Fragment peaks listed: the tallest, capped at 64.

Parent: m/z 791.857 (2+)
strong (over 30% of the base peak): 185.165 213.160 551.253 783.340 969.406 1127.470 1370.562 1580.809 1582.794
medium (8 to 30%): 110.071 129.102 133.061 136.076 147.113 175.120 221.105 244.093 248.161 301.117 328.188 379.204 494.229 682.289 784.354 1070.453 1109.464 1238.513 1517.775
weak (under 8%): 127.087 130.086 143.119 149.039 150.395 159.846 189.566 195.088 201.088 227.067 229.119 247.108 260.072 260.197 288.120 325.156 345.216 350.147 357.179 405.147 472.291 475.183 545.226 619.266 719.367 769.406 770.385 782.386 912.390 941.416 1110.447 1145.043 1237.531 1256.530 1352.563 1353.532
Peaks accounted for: y1 at 147.113 | y2 at 248.161 | y3 at 379.204 | y4 at 494.229 | y5 at 551.253 | y6 at 682.289 | y7 at 783.340 | y8 at 912.390 | y9 at 969.406 | y10 at 1070.453 | y11 at 1127.470 | y13 at 1370.562 | b2 at 213.160 | b3 at 328.188 | y1-H2O at 129.102 | y1-NH3 at 130.086 | y11-H2O at 1109.464 | y11-NH3 at 1110.447 | y12-H2O at 1237.531 | y12-NH3 at 1238.513 | y12-H2O++ at 619.266 | y13-NH3 at 1353.532 | a2 at 185.165 | internal-ID at 229.119 | internal-DQ at 244.093 | internal-TGE at 288.120 | internal-DQG at 301.117 | internal-IDQ at 357.179 | internal-TMGD at 405.147
Leading candidate: VIDQGTGETMGDMTK
How sure: very strong
Modifications: none; Molecular formula: C63H107N17O26S2; Theoretical neutral mass: 1581.7015 Da; Explained intensity: 69%; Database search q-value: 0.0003; Precursor neutral mass: 1581.699 Da; Order not fixed by the main ion series: V1-I2

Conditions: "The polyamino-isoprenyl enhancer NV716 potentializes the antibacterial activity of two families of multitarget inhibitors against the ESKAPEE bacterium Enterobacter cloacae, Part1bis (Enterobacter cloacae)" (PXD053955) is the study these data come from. The sample under study is from Enterobacter cloacae. Conditions of this sample: strain: ATCC 23355; material: cell lysate; extract: streptavidin enrichment of click-labelled proteins. The peptides result from digestion with trypsin. These spectra were measured on Q Exactive Plus. Fragment peaks have been charge-reduced to 1+ wherever their charge could be determined.